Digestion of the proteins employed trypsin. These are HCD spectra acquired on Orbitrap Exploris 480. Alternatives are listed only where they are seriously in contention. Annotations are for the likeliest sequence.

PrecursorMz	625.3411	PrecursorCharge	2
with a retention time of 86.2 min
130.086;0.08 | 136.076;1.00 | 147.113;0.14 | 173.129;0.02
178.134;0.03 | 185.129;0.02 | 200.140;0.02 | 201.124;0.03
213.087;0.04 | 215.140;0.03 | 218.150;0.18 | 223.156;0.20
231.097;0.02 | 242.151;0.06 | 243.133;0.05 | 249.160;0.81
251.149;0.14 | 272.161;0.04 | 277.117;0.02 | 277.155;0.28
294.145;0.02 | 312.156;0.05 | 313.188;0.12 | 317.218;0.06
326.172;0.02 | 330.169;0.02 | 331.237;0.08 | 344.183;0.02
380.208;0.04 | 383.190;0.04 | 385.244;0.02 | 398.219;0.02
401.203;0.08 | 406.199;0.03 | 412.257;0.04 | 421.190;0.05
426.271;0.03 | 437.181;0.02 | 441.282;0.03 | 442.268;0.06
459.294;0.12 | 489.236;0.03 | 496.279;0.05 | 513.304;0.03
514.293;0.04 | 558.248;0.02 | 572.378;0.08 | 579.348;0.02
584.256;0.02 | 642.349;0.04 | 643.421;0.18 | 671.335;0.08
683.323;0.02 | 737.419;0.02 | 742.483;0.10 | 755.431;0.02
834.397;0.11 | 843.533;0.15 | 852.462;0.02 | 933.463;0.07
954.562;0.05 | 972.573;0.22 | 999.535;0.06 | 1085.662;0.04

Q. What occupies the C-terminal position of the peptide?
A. That is lysine (K).

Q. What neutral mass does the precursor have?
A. M = (m/z − 1.00728) × 2 = 1248.668 Da.

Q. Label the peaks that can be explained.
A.
y1 +K	147.113
y2 +A	218.150
y3 +V	317.218
y5 +YV	579.348
y7 +C(cam)L	852.462
y8 +F	999.535
b2 +HL	251.149
b3 +F	398.219
b4 +C(cam)	558.248
b5 +L	671.335
b6 +Y	834.397
b7 +V	933.463
y1-NH3	130.086
y2-H2O	200.140
y2-NH3	201.124
b3-H2O	380.208
a2	223.156
int LFC(cam)	421.190
int FC(cam)LY	584.256
immonium Y	136.076

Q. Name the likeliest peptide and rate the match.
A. HLFC(cam)LYVVAK - almost certain, 99%
Probably mixed in: YLETVAIQIAK/2 at m/z 624.86, with b2 277.155, y3 331.237, b3 406.199, y4 459.294, y5 572.378, y7 742.483, y8 843.533, y9 972.573, y10 1085.662